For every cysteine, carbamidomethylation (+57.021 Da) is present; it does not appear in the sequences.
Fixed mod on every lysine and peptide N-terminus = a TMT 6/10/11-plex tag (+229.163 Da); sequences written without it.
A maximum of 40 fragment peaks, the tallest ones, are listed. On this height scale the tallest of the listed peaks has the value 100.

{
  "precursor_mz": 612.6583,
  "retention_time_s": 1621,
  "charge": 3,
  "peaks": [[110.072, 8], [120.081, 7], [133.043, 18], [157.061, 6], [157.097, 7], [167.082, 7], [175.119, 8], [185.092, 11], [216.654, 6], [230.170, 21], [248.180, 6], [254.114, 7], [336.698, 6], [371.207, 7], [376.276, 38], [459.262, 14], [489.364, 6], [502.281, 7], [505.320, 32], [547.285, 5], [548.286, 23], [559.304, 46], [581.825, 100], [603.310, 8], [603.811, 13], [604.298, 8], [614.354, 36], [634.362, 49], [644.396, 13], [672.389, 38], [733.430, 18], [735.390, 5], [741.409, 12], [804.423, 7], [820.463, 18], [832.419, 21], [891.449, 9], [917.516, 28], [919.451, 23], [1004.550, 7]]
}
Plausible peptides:
  GSAGGLCSPSVEEK (prob. 99%)
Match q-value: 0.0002
Organism: Rattus norvegicus
Neutral mass: 1834.953 Da
Assignments:
immonium C(cam): 133.043
SP-CO internal: 157.097
SP-H2O internal: 167.082
SP internal: 185.092
cleaved tag: 230.170
y1: 376.276
y6(2+): 459.262
b4: 502.281
y2: 505.320
b5: 559.304
y3: 634.362
a6: 644.396
b6: 672.389
y4: 733.430
a7: 804.423
y5: 820.463
b7: 832.419
y6: 917.516
b8: 919.451
y7: 1004.550

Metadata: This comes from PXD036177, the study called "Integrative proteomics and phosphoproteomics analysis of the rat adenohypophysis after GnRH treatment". The sample was prepared from Rattus norvegicus. Conditions of this sample: material: adenohypophysis; multiplexed conditions: negative control and GnRH (gonadorelin) treated. The protease used was trypsin. MS instrument: Q Exactive HF | fragmentation: HCD.